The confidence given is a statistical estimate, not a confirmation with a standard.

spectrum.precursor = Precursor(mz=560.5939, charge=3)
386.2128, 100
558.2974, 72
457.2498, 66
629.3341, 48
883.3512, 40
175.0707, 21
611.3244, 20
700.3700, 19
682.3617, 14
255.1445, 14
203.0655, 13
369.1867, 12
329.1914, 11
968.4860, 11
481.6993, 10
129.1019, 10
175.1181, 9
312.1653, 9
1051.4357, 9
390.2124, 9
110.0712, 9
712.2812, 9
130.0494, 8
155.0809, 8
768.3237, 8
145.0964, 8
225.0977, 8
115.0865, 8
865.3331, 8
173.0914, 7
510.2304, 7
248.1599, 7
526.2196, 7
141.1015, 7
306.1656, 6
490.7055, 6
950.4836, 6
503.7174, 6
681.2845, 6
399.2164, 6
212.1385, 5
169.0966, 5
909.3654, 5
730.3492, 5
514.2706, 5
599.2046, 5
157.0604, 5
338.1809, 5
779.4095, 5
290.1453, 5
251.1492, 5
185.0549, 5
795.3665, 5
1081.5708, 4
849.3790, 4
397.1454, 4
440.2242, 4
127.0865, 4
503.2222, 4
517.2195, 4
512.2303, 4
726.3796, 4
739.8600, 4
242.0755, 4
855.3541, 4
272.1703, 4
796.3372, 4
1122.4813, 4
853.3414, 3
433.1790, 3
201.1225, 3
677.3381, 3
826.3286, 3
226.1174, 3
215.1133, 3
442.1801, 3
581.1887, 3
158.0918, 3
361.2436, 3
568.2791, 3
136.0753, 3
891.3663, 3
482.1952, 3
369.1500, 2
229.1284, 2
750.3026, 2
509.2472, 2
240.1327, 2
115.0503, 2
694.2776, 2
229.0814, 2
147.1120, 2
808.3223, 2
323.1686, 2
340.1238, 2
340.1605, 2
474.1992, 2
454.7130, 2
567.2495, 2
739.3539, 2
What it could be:
- N(deam)SGDSHLGGGPAATAGGPR | confident
Modified residues: deamidation on N1; Chemical formula: C67H106N24O27; Calculated monoisotopic mass: 1678.7659 Da; Precursor error: -3.6 ppm; Explained intensity: 81%; Bond coverage: 13 of 18; From protein: Sex comb on midleg-like protein 4 (SCML4, Q8N228); Protein's organism: Homo sapiens; Measured neutral mass: 1678.760 Da; Residues whose order the peaks leave open: N1-S2, G3-H6
Fragment assignments: y1 +R (175.1181), y2 +P (272.1703), y3 +G (329.1914), y4 +G (386.2128), y5 +A (457.2498), y5^2 (229.1284), y6 +T (558.2974), y7 +A (629.3341), y8 +A (700.3700), y9^2 +P (399.2164), y12 +GGG (968.4860), y13 +L (1081.5708), y17^2 (739.3539), b2 +N(deam)S (203.0655), b6 (599.2046), b7 +L (712.2812), b9 +GG (826.3286), b10 +G (883.3512), b10^2 (442.1801), b11^2 +P (490.7055), b12 +A (1051.4357), b12^2 (526.2196), b13 +A (1122.4813), y1-17 (158.0918), y2-17 (255.1445), y3-17 (312.1653), y4-17 (369.1867), y5-17 (440.2242), y7-18 (611.3244), y7-18^2 (306.1656), y8-18 (682.3617), y9-18 (779.4095), y9-18^2 (390.2124), y12-18 (950.4836), y17-18^2 (730.3492), b2-18 (185.0549), b3-18 (242.0755), b6-18 (581.1887), b7-18 (694.2776), b9-18 (808.3223), b10-18 (865.3331), b11-18^2 (481.6993), b11-17^2 (482.1952), b12-18^2 (517.2195), a2 (175.0707), a10 (855.3541), internal GG (115.0503), internal GP-28 (127.0865), internal PA-28 (141.1015), internal AT-28 (145.0964), internal GP (155.0809), internal PA (169.0966), internal AT (173.0914), internal SH (225.0977), internal GPA (226.1174), internal PAA (240.1327), internal HL (251.1492), internal SHL (338.1809), internal DSH (340.1238), internal GDSH (397.1454), imm. H (110.0712)

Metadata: Sampled organism(s): Homo sapiens. The experiment used HCD for fragmentation.